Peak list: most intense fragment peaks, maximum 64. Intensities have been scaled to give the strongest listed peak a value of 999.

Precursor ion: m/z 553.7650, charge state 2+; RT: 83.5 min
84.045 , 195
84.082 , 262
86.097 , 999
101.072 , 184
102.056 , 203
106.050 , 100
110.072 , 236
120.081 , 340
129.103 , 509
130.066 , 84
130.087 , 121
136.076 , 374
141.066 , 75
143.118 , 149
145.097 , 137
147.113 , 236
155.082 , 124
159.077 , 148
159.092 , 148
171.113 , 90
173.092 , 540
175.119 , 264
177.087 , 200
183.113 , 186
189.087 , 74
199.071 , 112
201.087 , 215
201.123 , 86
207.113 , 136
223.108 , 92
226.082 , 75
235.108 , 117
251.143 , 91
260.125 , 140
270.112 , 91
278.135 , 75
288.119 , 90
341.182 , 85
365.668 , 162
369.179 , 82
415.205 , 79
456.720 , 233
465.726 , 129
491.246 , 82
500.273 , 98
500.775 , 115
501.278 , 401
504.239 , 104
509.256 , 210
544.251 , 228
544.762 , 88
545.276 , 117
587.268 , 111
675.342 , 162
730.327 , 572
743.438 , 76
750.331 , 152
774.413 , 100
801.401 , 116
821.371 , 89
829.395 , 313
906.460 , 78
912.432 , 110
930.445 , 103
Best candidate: (cam)-GRSDAWVTAS - 35% or GRSD(cam)AWVTAS - 20%
The doubt is over which residue is modified.
Observed mass: 1105.515 Da
Fragment annotation for the first candidate:
mz,ion
106.050,y1
159.077,y2-H2O
159.092,imm. W
177.087,y2
260.125,y3-H2O
278.135,y3
365.668,b6++
415.205,b7++
456.720,b8-H2O++
465.726,b8++
544.251,b5
544.762,prec-H2O++
545.276,y5-H2O
730.327,b6
801.401,a7
829.395,b7
912.432,b8-H2O
930.445,b8

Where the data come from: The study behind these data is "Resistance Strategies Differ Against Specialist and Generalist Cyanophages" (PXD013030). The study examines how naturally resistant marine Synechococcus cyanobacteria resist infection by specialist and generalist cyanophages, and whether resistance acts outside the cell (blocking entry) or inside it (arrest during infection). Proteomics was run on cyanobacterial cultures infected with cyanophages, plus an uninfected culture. Sample details: organism: Synechococcus; treatment: cyanophage infection. Digestion protease: trypsin. Measured on Q Exactive (HCD).